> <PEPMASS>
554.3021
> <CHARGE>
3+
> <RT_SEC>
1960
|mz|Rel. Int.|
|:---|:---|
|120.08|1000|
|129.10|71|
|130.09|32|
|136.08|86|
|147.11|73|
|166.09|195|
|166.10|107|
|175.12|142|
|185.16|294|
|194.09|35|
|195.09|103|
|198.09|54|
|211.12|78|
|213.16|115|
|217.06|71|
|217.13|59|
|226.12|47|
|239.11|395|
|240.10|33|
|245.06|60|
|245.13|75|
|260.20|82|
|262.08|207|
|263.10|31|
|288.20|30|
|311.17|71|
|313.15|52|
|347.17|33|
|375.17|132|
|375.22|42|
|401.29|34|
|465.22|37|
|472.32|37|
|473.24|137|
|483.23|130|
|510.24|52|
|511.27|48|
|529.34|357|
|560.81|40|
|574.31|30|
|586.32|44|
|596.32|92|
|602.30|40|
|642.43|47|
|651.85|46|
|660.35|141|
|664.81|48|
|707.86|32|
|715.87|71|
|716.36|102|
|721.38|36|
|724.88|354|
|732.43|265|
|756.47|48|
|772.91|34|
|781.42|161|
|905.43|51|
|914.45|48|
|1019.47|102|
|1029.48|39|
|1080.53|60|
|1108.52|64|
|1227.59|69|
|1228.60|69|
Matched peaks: y(1) +R at 175.12 | y(2) +L at 288.20 | y(3) +L at 401.29 | y(4) +A at 472.32 | y(5) +G at 529.34 | y(6) +I at 642.43 | y(7) +N at 756.47 | y(10)^2 +AGD[+21.9819] at 511.27 | y(11)^2 +V at 560.81 | y(12)^2 +A at 596.32 | y(13)^2 +Q at 660.35 | b(9) at 905.43 | b(10) +N at 1019.47 | y(13)-NH3^2 at 651.85
Shortlist:
- LLDQAVAGDNIGALLR with a sodium ion in place of a proton (+21.982 Da) (unlocalised)	90%
Protein: Elongation factor Tu (tuf, A3DJ00); Residues: 271-286; Organism: Acetivibrio thermocellus; Observed mass: 1659.884 Da

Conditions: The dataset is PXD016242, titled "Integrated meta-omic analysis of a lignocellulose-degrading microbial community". Sample conditions: organism: SEM1b microbial consortium (Ruminiclostridium thermocellum, Coprothermobacter proteolyticus, Methanothermobacter thermautotrophicus and others); material: cells from culture; medium: spruce cellulose medium; time: 18 h. Digestion enzyme: trypsin. Spectra were acquired by HCD fragmentation; the instrument was Q Exactive.